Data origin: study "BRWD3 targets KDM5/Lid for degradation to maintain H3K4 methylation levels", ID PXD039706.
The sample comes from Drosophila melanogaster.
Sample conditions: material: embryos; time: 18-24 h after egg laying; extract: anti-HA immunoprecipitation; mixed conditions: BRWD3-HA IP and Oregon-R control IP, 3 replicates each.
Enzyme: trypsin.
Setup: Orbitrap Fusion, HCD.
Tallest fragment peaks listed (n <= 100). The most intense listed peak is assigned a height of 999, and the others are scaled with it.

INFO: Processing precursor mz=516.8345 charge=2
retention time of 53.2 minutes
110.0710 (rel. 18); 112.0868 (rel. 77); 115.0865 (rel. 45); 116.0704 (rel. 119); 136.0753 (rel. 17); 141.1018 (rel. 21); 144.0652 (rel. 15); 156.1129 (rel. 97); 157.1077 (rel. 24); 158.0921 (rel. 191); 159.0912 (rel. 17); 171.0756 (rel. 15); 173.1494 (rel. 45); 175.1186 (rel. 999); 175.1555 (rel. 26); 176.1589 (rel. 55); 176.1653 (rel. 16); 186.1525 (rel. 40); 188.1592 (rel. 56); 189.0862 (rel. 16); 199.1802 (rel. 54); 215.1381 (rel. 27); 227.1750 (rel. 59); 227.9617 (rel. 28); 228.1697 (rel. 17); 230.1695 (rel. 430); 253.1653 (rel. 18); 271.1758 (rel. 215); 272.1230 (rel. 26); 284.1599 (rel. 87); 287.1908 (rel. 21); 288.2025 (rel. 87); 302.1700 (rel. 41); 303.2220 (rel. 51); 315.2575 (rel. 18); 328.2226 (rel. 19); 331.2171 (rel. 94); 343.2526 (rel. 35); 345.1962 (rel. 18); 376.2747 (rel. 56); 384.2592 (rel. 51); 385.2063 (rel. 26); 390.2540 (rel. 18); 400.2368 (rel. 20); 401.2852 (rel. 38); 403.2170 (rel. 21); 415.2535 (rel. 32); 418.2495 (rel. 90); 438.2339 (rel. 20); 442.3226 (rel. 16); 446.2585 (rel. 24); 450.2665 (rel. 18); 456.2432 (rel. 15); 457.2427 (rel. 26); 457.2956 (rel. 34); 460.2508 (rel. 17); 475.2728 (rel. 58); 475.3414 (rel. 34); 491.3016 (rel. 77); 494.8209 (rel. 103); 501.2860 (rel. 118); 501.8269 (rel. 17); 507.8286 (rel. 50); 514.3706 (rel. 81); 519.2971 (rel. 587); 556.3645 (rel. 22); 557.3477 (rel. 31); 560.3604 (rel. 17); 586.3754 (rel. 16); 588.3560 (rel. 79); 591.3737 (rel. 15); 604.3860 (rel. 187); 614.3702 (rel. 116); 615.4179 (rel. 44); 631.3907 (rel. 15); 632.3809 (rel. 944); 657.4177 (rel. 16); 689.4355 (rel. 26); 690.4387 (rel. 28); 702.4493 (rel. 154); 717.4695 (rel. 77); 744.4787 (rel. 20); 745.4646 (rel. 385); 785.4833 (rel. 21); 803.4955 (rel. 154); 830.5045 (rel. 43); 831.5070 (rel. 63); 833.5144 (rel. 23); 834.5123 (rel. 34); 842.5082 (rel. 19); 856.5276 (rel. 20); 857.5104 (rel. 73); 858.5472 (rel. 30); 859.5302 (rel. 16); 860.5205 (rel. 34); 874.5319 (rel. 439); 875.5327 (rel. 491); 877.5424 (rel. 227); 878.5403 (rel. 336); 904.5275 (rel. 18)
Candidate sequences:
1. [+229.1629]-TSTLILR [probable, 95%]
Modified residues: a TMT 6/10/11-plex tag on the N-terminus
Chemical formula: C43[13C]4H86N11[15N]O13
Calculated monoisotopic mass: 1031.6542 Da
Precursor mass error: +0.3 ppm
Intensity explained: 61%
Backbone bonds with an ion: 6 of 6
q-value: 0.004
Neutral mass: 1031.654 Da
Residues whose order the peaks leave open: none
Ion assignments:
ion	m/z
immonium R-NH3	112.09
y1-H2O	157.11
y1-NH3	158.09
internal ST-H2O	171.08
y1	175.12
internal ST	189.09
internal LI-CO	199.18
internal TL	215.14
internal LI	227.18
tag ion	230.17
y2-NH3	271.18
internal STL-H2O	284.16
y2	288.20
internal STL	302.17
a1	303.22
internal TLI	328.22
b1	331.22
y3-NH3	384.26
a2	390.25
b2-H2O	400.24
y3	401.29
internal STLI	415.25
b2	418.25
a3	491.30
b3-H2O	501.29
prec-H2O^2+	507.83
y4	514.37
b3	519.30
a4	604.39
b4-H2O	614.37
y5	615.42
b4	632.38
y6	702.45
a5	717.47
b5	745.46
b6	858.55